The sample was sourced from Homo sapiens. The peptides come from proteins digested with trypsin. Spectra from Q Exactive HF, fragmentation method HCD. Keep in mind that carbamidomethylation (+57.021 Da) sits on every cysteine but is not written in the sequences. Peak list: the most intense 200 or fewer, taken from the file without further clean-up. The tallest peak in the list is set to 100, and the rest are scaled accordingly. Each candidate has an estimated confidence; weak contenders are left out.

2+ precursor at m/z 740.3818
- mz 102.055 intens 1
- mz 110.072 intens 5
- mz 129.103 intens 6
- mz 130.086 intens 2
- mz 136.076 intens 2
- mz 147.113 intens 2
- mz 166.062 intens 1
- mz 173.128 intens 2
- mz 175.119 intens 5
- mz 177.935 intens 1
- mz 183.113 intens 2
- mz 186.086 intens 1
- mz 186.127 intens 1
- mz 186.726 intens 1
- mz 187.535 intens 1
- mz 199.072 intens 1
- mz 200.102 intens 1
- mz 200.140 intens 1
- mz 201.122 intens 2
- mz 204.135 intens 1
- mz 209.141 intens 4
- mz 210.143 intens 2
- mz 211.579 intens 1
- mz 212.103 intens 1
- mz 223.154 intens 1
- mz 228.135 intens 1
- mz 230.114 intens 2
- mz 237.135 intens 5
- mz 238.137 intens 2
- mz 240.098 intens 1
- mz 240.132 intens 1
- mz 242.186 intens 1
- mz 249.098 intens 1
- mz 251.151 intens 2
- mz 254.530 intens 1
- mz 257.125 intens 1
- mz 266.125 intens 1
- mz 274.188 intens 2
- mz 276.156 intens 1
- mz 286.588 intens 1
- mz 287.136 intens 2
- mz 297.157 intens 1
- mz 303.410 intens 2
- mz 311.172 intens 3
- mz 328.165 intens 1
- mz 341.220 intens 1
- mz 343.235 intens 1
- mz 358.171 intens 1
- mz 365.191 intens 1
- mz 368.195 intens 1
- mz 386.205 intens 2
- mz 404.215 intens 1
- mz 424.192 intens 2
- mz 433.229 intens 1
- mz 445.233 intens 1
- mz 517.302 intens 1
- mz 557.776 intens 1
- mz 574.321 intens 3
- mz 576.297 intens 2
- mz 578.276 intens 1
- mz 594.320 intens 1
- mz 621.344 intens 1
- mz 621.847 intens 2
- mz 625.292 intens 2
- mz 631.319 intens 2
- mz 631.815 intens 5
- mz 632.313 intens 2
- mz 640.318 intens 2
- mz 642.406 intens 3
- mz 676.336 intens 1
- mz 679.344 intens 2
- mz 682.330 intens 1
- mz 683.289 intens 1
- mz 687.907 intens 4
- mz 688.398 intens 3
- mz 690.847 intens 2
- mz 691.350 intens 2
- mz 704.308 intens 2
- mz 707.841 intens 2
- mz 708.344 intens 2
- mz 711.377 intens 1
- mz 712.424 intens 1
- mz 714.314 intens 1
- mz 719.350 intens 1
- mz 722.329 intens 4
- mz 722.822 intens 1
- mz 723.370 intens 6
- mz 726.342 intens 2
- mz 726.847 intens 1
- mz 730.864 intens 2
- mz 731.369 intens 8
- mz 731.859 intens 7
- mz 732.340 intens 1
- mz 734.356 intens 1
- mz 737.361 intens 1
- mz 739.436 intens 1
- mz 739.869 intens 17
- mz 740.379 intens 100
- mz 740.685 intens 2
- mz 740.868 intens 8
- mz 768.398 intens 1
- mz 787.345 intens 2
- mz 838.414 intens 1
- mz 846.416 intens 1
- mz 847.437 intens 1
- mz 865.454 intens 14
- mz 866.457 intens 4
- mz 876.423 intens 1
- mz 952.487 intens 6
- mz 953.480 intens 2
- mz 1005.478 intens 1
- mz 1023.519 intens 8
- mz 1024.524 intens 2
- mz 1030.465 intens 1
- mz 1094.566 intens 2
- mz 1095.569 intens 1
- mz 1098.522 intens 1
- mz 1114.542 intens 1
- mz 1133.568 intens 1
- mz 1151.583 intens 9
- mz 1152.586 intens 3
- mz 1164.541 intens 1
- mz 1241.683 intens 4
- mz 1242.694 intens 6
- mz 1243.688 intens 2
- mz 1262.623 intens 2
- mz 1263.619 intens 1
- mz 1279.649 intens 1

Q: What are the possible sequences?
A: VTQGAASPGHGIQEK [0.99]

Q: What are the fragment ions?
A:
  740.379 prec 2+
  865.454 y8
  1151.583 y12
  1023.519 y10
  731.369 prec-H2O 2+
  731.859 prec-NH3 2+
  129.103 y1-H2O
  952.487 y9
  631.815 y13-NH3 2+
  110.072 immonium H
  866.457 y8 iso1
  1152.586 y12 iso1
  311.172 b3-H2O
  574.321 y5
  631.319 y13-H2O 2+
  147.113 y1
  690.847 y14 2+
  1024.524 y10 iso1
  691.350 y14 2+ iso1
  1094.566 y11
  230.114 int. TQ
  386.205 b4
  183.113 b2-H2O
  1262.623 y13-NH3
  640.318 y13 2+
  173.128 a2
  201.122 b2
  576.297 y12 2+
  632.313 y13-NH3 2+ iso1
  287.136 int. TQG
  130.086 y1-NH3
  847.437 y8-H2O
  1095.569 y11 iso1
  257.125 int. QGA
  276.156 y2
  365.191 int. GHGI
  768.398 y7
  1279.649 y13
  433.229 y8 2+
  212.103 int. TQ-H2O
  711.377 y6
  102.055 immonium E
  1263.619 y13-NH3 iso1
  404.215 y3
  358.171 int. TQGA
  682.330 y14-NH3 2+
  1133.568 y12-H2O
  368.195 b4-H2O
  517.302 y4
  186.086 int. QG
  328.165 int. QGAA
  200.102 int. GAA